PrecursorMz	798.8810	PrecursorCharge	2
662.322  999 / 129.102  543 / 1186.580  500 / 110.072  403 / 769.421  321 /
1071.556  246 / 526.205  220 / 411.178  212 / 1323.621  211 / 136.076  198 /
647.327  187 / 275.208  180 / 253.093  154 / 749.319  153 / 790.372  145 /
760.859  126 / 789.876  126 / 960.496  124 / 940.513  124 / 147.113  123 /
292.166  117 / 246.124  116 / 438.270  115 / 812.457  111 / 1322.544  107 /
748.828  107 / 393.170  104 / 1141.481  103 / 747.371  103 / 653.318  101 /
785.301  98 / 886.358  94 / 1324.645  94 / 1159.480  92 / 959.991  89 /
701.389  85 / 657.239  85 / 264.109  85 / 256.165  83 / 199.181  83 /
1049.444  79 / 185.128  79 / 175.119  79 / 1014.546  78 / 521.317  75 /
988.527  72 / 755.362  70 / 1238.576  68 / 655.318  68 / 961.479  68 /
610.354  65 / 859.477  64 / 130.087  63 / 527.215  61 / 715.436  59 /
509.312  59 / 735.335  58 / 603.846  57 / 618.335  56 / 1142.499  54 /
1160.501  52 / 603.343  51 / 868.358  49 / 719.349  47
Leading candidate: SWHDMQTTTAYKK [near certain]
Formula: C70H105N19O22S
Intensity explained: 67%
Bonds covered: 12 of 12
Species: Homo sapiens
Measured neutral mass: 1595.747 Da
Residues the ladder does not order: none
Fragment assignments:
- 147.113: y1
- 275.208: y2
- 438.270: y3
- 509.312: y4
- 610.354: y5
- 812.457: y7
- 940.513: y8
- 1071.556: y9
- 1186.580: y10
- 1323.621: y11
- 662.322: y11++
- 755.362: y12++
- 411.178: b3
- 526.205: b4
- 657.239: b5
- 785.301: b6
- 886.358: b7
- 1159.480: b10
- 1322.544: b11
- 129.102: y1-H2O
- 130.087: y1-NH3
- 653.318: y11-H2O++
- 393.170: b3-H2O
- 868.358: b7-H2O
- 1141.481: b10-H2O
- 246.124: a2
- 789.876: precursor-H2O++
- 790.372: precursor-NH3++
- 253.093: HD internal
- 292.166: YK internal
- 110.072: imm(H)
- 136.076: imm(Y)

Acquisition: The biological source of the sample is Homo sapiens. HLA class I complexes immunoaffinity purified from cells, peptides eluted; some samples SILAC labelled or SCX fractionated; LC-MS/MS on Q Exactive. Experimental condition: strain: HCC1937; material: cells; extract: HLA class I bound peptides (immunoprecipitation); method: Q Exactive. The technique used to fragment the peptides was HCD.